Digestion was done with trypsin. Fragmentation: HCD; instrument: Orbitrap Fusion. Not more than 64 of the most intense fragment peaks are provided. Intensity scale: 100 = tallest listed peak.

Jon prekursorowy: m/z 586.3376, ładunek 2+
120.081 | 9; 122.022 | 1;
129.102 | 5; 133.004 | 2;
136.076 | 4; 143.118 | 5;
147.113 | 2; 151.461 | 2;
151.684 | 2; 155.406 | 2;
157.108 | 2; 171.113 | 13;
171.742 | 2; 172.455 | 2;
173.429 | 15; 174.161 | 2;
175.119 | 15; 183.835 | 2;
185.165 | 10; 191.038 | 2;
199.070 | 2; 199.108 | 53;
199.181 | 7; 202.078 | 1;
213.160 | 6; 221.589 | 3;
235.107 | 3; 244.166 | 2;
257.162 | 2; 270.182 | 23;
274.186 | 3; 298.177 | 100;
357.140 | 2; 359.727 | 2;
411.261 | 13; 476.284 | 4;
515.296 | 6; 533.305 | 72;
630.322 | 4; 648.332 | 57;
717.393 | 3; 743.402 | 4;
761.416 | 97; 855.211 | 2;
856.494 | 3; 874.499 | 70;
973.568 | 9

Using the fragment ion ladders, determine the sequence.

The precursor has m/z 586.3376 and charge 2+, which gives a neutral mass of 1170.661 Da.

The y series goes from the C-terminus, and its starting value is water plus a proton (19.018):
y1 175.119: +156.101 = R
y2 274.186: +99.067 = V
y4 476.284: +202.098 = maybe T + T
y5 533.305: +57.021 = G
y6 648.332: +115.027 = D
y7 761.416: +113.084 = L/I
y8 874.499: +113.083 = L/I
y9 973.568: +99.069 = V
From the last y ion up to MH+: 198.10 = tentatively P + T, order unknown

Take a proton (1.007) as the start and read the b series from the N-terminus:
b2 199.108: +198.101 = tentatively P + T, order unknown
b3 298.177: +99.069 = V
b4 411.261: +113.084 = L/I

Sequence with mass gaps: <gap 198.101>VLLDG<gap 202.098>VR. Any L could be I.

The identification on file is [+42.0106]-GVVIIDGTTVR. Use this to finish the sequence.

The gap of 198.101 is [+42.0106]-GV, calculated 198.100.
The gap of 202.098 is TT, calculated 202.095.
Peptide mass: 1170.661 Da (calculated).

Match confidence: almost certain
Explained peaks: y1 at 175.119, y2 at 274.186, y4 at 476.284, y5 at 533.305, y6 at 648.332, y7 at 761.416, y8 at 874.499, y9 at 973.568, b2 at 199.108, b3 at 298.177, b4 at 411.261, y1-H2O at 157.108, y2-NH3 at 257.162, y5-H2O at 515.296, y6-H2O at 630.322, y7-H2O at 743.402, y8-H2O at 856.494, a2 at 171.113, a3 at 270.182, internal VI-CO at 185.165, internal VI at 213.160